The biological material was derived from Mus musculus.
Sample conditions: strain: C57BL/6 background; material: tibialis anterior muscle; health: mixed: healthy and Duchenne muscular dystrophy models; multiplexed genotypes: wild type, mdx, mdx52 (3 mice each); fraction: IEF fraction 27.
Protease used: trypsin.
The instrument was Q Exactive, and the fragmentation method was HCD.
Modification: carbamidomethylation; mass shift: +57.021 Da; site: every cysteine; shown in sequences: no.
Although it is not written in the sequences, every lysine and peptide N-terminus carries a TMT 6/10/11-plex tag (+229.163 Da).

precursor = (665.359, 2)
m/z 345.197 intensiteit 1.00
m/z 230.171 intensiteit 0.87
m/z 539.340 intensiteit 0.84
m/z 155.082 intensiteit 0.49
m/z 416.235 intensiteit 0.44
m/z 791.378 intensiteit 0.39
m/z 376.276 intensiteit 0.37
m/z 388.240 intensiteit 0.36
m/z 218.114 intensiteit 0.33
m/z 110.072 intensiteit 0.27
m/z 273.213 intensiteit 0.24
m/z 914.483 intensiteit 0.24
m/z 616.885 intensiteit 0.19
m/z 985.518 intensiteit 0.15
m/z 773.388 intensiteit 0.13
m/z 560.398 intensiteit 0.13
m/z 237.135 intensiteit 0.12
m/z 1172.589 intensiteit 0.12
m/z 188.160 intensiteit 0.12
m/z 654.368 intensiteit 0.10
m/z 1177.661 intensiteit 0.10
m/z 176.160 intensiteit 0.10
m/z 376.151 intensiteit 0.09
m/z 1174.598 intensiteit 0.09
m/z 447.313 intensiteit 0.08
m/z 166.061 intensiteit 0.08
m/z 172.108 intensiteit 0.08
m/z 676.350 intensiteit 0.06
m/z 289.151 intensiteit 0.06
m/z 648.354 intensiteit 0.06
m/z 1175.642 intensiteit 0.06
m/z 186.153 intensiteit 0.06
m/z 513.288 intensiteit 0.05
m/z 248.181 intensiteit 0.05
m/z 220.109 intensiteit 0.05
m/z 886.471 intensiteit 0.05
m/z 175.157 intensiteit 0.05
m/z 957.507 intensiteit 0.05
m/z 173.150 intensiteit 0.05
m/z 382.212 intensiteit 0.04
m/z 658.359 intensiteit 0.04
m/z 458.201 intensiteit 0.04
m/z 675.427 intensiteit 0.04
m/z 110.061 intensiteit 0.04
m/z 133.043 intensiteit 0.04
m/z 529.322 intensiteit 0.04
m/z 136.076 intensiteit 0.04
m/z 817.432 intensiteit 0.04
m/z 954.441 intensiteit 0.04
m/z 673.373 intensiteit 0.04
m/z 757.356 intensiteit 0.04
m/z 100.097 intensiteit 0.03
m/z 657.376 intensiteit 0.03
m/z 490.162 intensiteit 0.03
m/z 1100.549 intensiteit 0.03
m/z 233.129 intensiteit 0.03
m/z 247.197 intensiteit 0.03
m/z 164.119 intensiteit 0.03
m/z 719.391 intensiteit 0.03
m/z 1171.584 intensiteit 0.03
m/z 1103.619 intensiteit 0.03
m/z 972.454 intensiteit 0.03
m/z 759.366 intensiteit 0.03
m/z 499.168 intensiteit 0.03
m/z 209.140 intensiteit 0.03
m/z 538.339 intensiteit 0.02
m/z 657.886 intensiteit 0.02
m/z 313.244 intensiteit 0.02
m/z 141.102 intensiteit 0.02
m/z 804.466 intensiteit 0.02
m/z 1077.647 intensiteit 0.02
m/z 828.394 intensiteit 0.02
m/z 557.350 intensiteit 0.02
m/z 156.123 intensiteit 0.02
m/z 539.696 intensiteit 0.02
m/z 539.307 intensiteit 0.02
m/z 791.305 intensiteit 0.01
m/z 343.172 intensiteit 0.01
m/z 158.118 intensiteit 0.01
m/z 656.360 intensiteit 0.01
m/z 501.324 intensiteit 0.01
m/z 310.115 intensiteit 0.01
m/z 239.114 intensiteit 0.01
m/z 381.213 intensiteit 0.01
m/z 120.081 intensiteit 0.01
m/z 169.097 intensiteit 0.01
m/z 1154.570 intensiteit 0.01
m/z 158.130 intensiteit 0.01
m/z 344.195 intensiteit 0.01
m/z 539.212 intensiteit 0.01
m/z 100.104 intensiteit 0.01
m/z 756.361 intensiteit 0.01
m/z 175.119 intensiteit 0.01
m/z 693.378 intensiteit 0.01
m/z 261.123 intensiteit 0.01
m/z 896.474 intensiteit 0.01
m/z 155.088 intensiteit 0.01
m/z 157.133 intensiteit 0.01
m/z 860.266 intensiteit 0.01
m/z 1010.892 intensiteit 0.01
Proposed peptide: DAPYDYK [firm, 99%]
PTMs: only the fixed ones | Monoisotopic mass: 1328.7018 Da | Intensity explained: 55% | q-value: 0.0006 | Protein: Serine/threonine-protein kinase 10 (Stk10, O55098) | Residues: 211-217 | Observed mass: 1328.703 Da | Order not shown by the fragments: none
Assignments: {"y1": 376.276, "y2": 539.340, "y3": 654.368, "y4": 817.432, "y5": 914.483, "y6": 985.518, "b1": 345.197, "b2": 416.235, "b3": 513.288, "b4": 676.350, "b5": 791.378, "b6": 954.441, "y5-H2O": 896.474, "a2": 388.240, "a4": 648.354, "parent-H2O²⁺": 656.360, "int(AP-CO)": 141.102, "int(AP)": 169.097, "int(PY-CO)": 233.129, "int(PY)": 261.123, "int(PYD)": 376.151, "int(PYDY)": 539.212, "imm. Y": 136.076, "intact tag": 230.171}